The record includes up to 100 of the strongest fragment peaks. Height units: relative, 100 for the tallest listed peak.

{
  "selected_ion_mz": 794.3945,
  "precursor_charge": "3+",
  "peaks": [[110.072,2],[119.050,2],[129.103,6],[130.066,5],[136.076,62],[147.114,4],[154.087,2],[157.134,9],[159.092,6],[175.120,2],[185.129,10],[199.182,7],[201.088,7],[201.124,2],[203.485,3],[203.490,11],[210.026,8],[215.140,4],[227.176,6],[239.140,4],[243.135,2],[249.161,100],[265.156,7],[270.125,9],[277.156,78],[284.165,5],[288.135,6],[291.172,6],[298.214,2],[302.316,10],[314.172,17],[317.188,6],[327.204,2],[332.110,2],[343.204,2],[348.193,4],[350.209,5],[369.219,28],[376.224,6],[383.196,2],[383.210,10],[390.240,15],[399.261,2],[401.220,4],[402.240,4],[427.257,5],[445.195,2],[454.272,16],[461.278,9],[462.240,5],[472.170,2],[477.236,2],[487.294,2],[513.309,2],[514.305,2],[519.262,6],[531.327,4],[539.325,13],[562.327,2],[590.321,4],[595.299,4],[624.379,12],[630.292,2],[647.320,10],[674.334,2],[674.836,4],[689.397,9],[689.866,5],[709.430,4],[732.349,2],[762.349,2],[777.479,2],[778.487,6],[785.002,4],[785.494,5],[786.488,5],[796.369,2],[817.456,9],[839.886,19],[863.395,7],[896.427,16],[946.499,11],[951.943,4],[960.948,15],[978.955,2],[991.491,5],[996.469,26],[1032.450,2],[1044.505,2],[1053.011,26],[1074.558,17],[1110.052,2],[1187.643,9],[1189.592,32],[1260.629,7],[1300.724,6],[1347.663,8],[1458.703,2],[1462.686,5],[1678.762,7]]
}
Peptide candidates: {"YLLAEISEDSAPTKTDQGPSMK": "99%"}
Mass error: +6.2 ppm
Share of listed intensity explained: 63%
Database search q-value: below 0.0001
Observed mass: 2380.162 Da
Labelled peaks:
- 147.114: y1
- 462.240: y4
- 519.262: y5
- 647.320: y6
- 762.349: y7
- 863.395: y8
- 991.491: y9
- 1189.592: y11
- 595.299: y11^2
- 1260.629: y12
- 1347.663: y13
- 674.334: y13^2
- 1462.686: y14
- 796.369: y15^2
- 1678.762: y16
- 839.886: y16^2
- 896.427: y17^2
- 960.948: y18^2
- 996.469: y19^2
- 1053.011: y20^2
- 277.156: b2
- 390.240: b3
- 461.278: b4
- 590.321: b5
- 129.103: y1-H2O
- 630.292: y6-NH3
- 1044.505: y20-NH3^2
- 249.161: a2
- 562.327: a5
- 157.134: LA-CO internal
- 185.129: LA internal
- 199.182: LL-CO internal
- 201.088: AE internal
- 201.124: IS internal
- 215.140: EI-CO internal
- 227.176: LL internal
- 243.135: EI internal
- 298.214: LLA internal
- 314.172: LAE internal
- 327.204: PTK internal
- 332.110: SED internal
- 427.257: LLAE internal
- 445.195: ISED internal
- 136.076: immonium Y

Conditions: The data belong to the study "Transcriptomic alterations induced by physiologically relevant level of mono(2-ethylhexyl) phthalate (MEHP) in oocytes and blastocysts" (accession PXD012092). The sample was obtained from Bos taurus. Experimental condition: material: in vitro matured oocytes (pool of 200). Enzyme: trypsin. Mass spectrometer used: Q Exactive.